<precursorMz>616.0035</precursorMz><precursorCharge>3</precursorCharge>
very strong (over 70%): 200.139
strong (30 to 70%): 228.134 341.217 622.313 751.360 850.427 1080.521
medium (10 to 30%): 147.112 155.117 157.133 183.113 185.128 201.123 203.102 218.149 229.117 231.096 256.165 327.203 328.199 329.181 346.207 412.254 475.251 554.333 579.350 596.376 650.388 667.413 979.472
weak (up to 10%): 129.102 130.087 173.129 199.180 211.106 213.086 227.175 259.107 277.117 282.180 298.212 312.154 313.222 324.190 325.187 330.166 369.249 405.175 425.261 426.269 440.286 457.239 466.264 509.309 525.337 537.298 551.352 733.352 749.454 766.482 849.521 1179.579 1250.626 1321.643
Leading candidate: NLLALAAVTEVEFEQAK
P(correct): 0.99
Formula: C83H136N20O27
Matched intensity: 89%
Protein: 60S acidic ribosomal protein P0 (PSYICH_LOCUS5513, A0A9P0CLX2)
Location: 247-263
Residues the ladder does not order: N1-L2
Fragment matches: 147.112 [y1]; 218.149 [y2]; 346.207 [y3]; 475.251 [y4]; 622.313 [y5]; 751.360 [y6]; 850.427 [y7]; 979.472 [y8]; 1080.521 [y9]; 1179.579 [y10]; 1250.626 [y11]; 1321.643 [y12]; 228.134 [b2]; 341.217 [b3]; 412.254 [b4]; 525.337 [b5]; 596.376 [b6]; 667.413 [b7]; 766.482 [b8]; 129.102 [y1-H2O]; 130.087 [y1-NH3]; 201.123 [y2-NH3]; 328.199 [y3-H2O]; 329.181 [y3-NH3]; 457.239 [y4-H2O]; 733.352 [y6-H2O]; 211.106 [b2-NH3]; 324.190 [b3-NH3]; 579.350 [b6-NH3]; 650.388 [b7-NH3]; 749.454 [b8-NH3]; 849.521 [b9-H2O]; 200.139 [a2]; 313.222 [a3]; 157.133 [LA-CO internal]; 185.128 [LA internal]; 199.180 [LL-CO internal]; 203.102 [TE-CO internal]; 213.086 [TE-H2O internal]; 227.175 [LL internal]; 229.117 [EV internal]; 231.096 [TE internal]; 256.165 [ALA internal]; 259.107 [EF-H2O internal]; 277.117 [EF internal]; 298.212 [LLA internal]; 312.154 [VTE-H2O internal]; 327.203 [ALAA internal]; 330.166 [VTE internal]; 369.249 [LALA internal]; 405.175 [FEQ internal]

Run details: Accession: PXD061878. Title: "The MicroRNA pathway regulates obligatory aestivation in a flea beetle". In terms of species, the sample is from Psylliodes chrysocephalus. Conditions of this sample: material: whole body, adult females (pool of 4). The proteins were cleaved with trypsin. Mass spectrometer: Q Exactive. Fragmentation method: HCD.